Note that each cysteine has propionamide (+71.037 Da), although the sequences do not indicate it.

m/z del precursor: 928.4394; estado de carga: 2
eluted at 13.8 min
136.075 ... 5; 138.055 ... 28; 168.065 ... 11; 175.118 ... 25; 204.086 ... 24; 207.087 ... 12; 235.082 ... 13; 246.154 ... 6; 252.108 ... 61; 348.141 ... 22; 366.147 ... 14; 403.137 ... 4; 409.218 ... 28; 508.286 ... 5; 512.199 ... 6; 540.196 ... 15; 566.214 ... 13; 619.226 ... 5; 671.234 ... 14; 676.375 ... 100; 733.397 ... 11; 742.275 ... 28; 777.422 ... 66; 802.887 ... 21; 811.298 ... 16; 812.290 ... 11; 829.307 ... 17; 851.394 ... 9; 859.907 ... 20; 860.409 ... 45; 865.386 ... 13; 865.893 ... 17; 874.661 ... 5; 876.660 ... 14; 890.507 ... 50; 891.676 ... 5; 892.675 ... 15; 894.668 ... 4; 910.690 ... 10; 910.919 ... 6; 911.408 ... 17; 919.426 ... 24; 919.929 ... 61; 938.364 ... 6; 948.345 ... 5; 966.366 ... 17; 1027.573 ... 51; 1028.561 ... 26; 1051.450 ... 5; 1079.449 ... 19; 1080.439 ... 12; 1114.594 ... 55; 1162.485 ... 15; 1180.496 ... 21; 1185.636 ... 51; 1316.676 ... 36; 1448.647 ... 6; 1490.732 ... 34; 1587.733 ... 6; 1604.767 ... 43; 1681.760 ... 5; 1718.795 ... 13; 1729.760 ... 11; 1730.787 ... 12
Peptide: HNNCMASHLTPAVYAR [0.99]
Mods: only the fixed ones; Chemical formula: C78H122N26O23S2; Monoisotopic mass: 1854.8618 Da; Precursor mass error: +1.3 ppm; Share of listed intensity explained: 75%; Source protein: Creatine kinase U-type, mitochondrial (CKMT1A, P12532); Residues: 59-74; Species: Homo sapiens
Fragment annotation: 175.118 y1; 246.154 y2; 409.218 y3; 508.286 y4; 676.375 y6; 777.422 y7; 890.507 y8; 1027.573 y9; 1114.594 y10; 1185.636 y11; 1316.676 y12; 1490.732 y13; 1604.767 y14; 802.887 y14(2+); 1718.795 y15; 859.907 y15(2+); 252.108 b2; 366.147 b3; 540.196 b4; 671.234 b5; 742.275 b6; 829.307 b7; 966.366 b8; 1079.449 b9; 1180.496 b10; 1681.760 b15; 1587.733 y14-17; 851.394 y15-17(2+); 235.082 b2-17; 348.141 b3-18; 811.298 b7-18; 948.345 b8-18; 1162.485 b10-18; 512.199 a4; 938.364 a8; 1051.450 a9; 919.426 parent-18(2+); 919.929 parent-17(2+); 403.137 internal NNC; 136.075 Imm-Y

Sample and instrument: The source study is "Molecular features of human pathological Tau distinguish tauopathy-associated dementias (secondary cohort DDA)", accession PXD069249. In terms of species, the sample is from Homo sapiens. Sample conditions: material: brain tissue, Brodmann area 39; extract: sarkosyl-insoluble fraction; clinical group: progressive supranuclear palsy. The peptides come from proteins digested with trypsin. The instrument was Q Exactive HF, and the fragmentation method was HCD.